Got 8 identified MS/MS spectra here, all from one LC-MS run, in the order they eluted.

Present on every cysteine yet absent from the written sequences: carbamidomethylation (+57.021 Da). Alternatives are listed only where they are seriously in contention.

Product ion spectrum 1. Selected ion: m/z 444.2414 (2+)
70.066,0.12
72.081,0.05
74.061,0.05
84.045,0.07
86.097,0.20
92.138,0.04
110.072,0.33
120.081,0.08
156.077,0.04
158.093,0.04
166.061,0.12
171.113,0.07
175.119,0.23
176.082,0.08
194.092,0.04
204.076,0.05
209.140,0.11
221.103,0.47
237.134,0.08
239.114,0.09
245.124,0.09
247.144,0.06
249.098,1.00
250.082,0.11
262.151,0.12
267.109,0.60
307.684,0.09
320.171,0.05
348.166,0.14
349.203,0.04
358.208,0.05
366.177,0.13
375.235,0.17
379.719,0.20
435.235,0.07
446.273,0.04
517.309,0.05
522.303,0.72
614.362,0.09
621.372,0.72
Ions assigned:
- 175.119: y1
- 262.151: y2
- 375.235: y3
- 522.303: y4
- 621.372: y5
- 379.719: y6^2+
- 267.109: b2
- 366.177: b3
- 158.093: y1-NH3
- 245.124: y2-NH3
- 358.208: y3-NH3
- 249.098: b2-H2O
- 348.166: b3-H2O
- 239.114: a2
- 435.235: precursor-H2O^2+
- 209.140: int. HV-CO
- 237.134: int. HV
- 247.144: int. VF
- 72.081: Imm-V
- 84.045: Imm-E-H2O
- 86.097: Imm-L/I
- 110.072: Imm-H
- 120.081: Imm-F
First choice: EHVFLSR
Est. probability: 0.99
Lower-ranked matches: none in contention

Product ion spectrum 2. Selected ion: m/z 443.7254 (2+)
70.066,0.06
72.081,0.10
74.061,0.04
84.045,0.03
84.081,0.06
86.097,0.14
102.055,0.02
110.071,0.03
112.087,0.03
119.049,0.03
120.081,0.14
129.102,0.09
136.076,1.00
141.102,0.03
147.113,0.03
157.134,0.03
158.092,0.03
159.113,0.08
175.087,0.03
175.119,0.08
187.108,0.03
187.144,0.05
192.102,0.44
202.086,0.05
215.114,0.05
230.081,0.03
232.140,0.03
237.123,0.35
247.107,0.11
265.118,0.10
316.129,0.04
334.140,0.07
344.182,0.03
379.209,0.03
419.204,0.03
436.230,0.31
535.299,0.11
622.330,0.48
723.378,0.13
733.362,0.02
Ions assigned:
- 175.119: y1
- 232.140: y2
- 379.209: y3
- 436.230: y4
- 535.299: y5
- 622.330: y6
- 723.378: y7
- 265.118: b2
- 158.092: y1-NH3
- 215.114: y2-NH3
- 419.204: y4-NH3
- 247.107: b2-H2O
- 334.140: b3-H2O
- 237.123: a2
- 159.113: int. SV-CO
- 187.108: int. SV
- 72.081: Imm-V
- 74.061: Imm-T
- 112.087: Imm-R-NH3
- 120.081: Imm-F
- 136.076: Imm-Y
First choice: YTSVGFGR
Est. probability: 0.99
Lower-ranked matches: none in contention

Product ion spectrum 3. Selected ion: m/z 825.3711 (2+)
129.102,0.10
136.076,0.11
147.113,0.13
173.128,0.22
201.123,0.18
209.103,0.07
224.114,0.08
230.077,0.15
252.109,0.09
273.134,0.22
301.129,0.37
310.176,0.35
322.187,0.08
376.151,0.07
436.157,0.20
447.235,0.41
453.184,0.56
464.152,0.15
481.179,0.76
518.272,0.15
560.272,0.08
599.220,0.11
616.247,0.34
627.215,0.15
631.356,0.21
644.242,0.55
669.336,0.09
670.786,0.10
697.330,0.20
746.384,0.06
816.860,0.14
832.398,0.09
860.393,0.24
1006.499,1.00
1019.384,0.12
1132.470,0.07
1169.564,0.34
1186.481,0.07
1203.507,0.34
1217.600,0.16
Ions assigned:
- 147.113: y1
- 310.176: y2
- 447.235: y3
- 518.272: y4
- 631.356: y5
- 746.384: y6
- 1006.499: y8
- 1169.564: y9
- 230.077: b2
- 481.179: b4
- 644.242: b5
- 1019.384: b8
- 1132.470: b9
- 1203.507: b10
- 670.786: b11^2+
- 129.102: y1-H2O
- 464.152: b4-NH3
- 627.215: b5-NH3
- 1186.481: b10-NH3
- 453.184: a4
- 616.247: a5
- 816.860: precursor-NH3^2+
- 209.103: int. AH
- 224.114: int. NH-CO
- 252.109: int. NH
- 273.134: int. HY-CO
- 301.129: int. HY
- 322.187: int. LAH
- 376.151: int. PYD
- 560.272: int. PYDLA
- 697.330: int. PYDLAH
- 136.076: Imm-Y
First choice: DNNHYPYDLAHYK
Est. probability: 0.99
Lower-ranked matches: none in contention

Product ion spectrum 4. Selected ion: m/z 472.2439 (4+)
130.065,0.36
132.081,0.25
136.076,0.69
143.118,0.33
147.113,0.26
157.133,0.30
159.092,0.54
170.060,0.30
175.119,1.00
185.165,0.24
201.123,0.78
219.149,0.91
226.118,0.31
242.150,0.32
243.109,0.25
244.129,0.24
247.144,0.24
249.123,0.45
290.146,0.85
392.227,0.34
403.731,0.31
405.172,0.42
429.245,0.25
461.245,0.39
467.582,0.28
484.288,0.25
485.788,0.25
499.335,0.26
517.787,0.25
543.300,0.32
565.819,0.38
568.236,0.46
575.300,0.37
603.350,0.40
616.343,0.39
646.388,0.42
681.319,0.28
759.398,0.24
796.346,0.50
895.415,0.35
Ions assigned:
- 175.119: y1
- 403.731: y6^2+
- 461.245: y7^2+
- 517.787: y8^2+
- 575.300: y9^2+
- 247.144: b2
- 499.335: y4-CH4SO
- 429.245: y7-CH4SO^2+
- 485.788: y8-CH4SO^2+
- 543.300: y9-CH4SO^2+
- 219.149: a2
First choice: FVQNFTDIDDKM[Oxidation]IKR
Est. probability: 0.90
Lower-ranked matches: none in contention
Likely also present: FEDKVDLYDDR (3+), giving y2 290.146, y3 405.172, y4 568.236, y5 681.319, y6 796.346, y7 895.415

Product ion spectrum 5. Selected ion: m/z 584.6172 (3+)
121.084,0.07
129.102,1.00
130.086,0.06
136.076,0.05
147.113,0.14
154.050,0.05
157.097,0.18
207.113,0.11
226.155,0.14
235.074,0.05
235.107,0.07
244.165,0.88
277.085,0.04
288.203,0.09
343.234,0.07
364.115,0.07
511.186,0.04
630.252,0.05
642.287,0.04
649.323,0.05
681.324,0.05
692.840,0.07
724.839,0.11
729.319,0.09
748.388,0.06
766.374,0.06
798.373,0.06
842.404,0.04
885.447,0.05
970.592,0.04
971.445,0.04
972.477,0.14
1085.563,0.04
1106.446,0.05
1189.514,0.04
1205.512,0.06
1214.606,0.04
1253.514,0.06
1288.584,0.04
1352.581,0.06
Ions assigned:
- 147.113: y1
- 244.165: y2
- 343.234: y3
- 748.388: y6
- 885.447: y7
- 972.477: y8
- 1085.563: y9
- 1214.606: y10
- 681.324: y11^2+
- 724.839: y12^2+
- 798.373: y13^2+
- 157.097: b2
- 130.086: y1-NH3
- 226.155: y2-H2O
- 649.323: y11-CH4SO^2+
- 692.840: y12-CH4SO^2+
- 766.374: y13-CH4SO^2+
- 129.102: a2
- 207.113: int. FS-CO
- 235.074: int. SM[Oxidation]
- 235.107: int. FS
- 277.085: int. M[Oxidation]E
- 364.115: int. SM[Oxidation]E
- 511.186: int. FSM[Oxidation]E
First choice: GVFSM[Oxidation]EISHFEEVPK
Est. probability: 0.99
Lower-ranked matches: none in contention

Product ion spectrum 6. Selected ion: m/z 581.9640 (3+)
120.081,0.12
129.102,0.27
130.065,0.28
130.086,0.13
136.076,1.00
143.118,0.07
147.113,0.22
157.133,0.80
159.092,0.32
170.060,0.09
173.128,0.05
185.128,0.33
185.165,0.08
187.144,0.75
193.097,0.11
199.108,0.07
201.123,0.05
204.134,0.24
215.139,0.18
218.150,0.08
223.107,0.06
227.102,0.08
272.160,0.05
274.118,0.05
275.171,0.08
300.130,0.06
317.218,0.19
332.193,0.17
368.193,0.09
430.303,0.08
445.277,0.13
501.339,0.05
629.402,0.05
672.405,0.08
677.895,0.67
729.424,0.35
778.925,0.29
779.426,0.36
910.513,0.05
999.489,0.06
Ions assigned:
- 147.113: y1
- 204.134: y2
- 317.218: y3
- 430.303: y4
- 501.339: y5
- 672.405: y7
- 729.424: y8
- 215.139: b2
- 129.102: y1-H2O
- 130.086: y1-NH3
- 187.144: a2
- 157.133: int. AL-CO
- 185.128: int. AL
- 274.118: int. WS
- 300.130: int. GGNA
- 136.076: Imm-Y
- 159.092: Imm-W
First choice: TIWSYGSGYGGNALLGK
Est. probability: 0.99
Lower-ranked matches: none in contention

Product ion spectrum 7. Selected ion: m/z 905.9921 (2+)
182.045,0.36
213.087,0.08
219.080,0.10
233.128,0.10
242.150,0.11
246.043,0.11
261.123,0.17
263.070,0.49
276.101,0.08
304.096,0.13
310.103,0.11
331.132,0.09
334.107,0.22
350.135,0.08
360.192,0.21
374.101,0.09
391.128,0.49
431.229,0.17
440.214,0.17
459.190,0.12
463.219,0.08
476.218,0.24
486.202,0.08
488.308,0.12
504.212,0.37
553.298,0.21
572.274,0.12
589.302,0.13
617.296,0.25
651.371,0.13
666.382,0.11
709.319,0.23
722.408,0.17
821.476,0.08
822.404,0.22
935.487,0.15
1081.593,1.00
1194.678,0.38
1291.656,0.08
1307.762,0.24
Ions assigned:
- 488.308: y4
- 651.371: y5
- 722.408: y6
- 821.476: y7
- 1081.593: y9
- 1194.678: y10
- 1307.762: y11
- 263.070: b2
- 334.107: b3
- 391.128: b4
- 504.212: b5
- 617.296: b6
- 440.214: b5-CH4SO
- 486.202: b5-H2O
- 553.298: b6-CH4SO
- 666.382: b7-CH4SO
- 476.218: a5
- 589.302: a6
- 219.080: int. M[Oxidation]A
- 233.128: int. PY-CO
- 242.150: int. AGL
- 261.123: int. PY
- 276.101: int. M[Oxidation]AG
- 350.135: int. AYD
- 360.192: int. PYV
- 431.229: int. PYVA
- 463.219: int. AYDL
- 709.319: int. PYVAYD
First choice: DM[Oxidation]AGLLLPYVAYDLIK
Est. probability: 0.99
Lower-ranked matches: none in contention

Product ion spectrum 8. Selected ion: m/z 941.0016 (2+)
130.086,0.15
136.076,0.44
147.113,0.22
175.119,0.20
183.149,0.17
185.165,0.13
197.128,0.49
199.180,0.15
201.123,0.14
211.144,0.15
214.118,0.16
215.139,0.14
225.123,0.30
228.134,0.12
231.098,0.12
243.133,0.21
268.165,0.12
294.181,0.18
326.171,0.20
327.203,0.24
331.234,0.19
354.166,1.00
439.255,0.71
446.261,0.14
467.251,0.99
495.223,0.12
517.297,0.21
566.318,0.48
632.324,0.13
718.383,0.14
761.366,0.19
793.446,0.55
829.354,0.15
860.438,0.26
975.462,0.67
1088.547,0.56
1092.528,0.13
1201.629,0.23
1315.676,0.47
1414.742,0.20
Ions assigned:
- 147.113: y1
- 331.234: y3
- 446.261: y4
- 517.297: y5
- 632.324: y6
- 761.366: y7
- 860.438: y8
- 975.462: y9
- 1088.547: y10
- 1201.629: y11
- 1315.676: y12
- 1414.742: y13
- 225.123: b2
- 354.166: b3
- 467.251: b4
- 566.318: b5
- 793.446: b7
- 130.086: y1-NH3
- 197.128: a2
- 326.171: a3
- 439.255: a4
- 214.118: int. VN
- 215.139: int. LE-CO
- 228.134: int. NL
- 243.133: int. LE
- 327.203: int. IVN
First choice: [Gln->pyro-Glu]-QLEIVNLIDVEDADAIK
Est. probability: 0.99
Lower-ranked matches: none in contention

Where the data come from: The protease used was trypsin. Acquisition details: instrument Q Exactive, fragmentation HCD.